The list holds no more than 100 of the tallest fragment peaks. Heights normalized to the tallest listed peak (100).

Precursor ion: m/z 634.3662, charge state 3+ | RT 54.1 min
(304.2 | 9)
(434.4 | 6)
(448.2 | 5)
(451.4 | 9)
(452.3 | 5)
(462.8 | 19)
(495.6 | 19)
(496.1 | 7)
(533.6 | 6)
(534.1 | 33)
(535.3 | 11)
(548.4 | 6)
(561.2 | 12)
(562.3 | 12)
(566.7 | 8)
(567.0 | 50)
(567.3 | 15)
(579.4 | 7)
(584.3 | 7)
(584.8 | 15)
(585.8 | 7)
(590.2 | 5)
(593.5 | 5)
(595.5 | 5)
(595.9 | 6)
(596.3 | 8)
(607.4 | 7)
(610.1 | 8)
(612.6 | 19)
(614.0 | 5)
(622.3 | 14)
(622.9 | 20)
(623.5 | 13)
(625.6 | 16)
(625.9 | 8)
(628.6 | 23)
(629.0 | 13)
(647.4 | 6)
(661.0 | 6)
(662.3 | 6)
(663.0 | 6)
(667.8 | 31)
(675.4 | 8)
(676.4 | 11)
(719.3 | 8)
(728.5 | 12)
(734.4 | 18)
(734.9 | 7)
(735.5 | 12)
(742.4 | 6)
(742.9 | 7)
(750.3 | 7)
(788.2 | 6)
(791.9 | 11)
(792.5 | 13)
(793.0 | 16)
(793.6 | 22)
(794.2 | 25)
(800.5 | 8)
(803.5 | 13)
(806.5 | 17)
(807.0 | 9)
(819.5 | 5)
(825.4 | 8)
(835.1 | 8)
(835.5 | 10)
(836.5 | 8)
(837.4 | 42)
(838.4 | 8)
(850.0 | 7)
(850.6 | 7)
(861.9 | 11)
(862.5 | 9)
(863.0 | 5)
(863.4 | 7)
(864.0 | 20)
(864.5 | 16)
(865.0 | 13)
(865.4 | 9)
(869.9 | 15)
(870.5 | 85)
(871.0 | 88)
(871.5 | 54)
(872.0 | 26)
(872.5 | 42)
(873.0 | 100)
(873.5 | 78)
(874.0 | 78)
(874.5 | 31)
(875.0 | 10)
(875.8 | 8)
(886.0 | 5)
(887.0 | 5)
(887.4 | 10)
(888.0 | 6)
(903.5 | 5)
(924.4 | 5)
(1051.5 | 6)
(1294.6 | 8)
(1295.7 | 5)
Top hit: (+304.21)-EQINNYVEK(+304.21)R (0.90)
Calculated monoisotopic mass: 1900.0664 Da; Matched intensity: 12%; Bonds covered: 7 of 9; Source protein: Alpha-1-antitrypsin (LOC701220, A0A5F8ANV5); Taxon: Macaca mulatta; Measured neutral mass: 1900.077 Da; Residues whose order the peaks leave open: V7-E8
Peak annotations:
304.2: y2++
434.4: b1
534.1: b6++
562.3: b2
607.4: y2
614.0: y7++
628.6: p-H2O+++
647.4: a3
675.4: b3
719.3: y3-NH3
734.4: y9++
835.5: y4
864.0: b9++
903.5: b5
1294.6: b8
1295.7: b8 isotope

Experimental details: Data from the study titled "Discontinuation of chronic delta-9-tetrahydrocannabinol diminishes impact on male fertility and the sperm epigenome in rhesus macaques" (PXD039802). Species of origin: Macaca mulatta. Sample conditions: run type: fraction series; material: seminal fluid; mixed conditions: pre-THC, moderate THC, heavy THC and post-discontinuation samples plus pooled reference. The proteins had been digested by trypsin. The instrument used was Orbitrap Fusion. Fragments were measured at unit resolution, so match them within 0.5 m/z.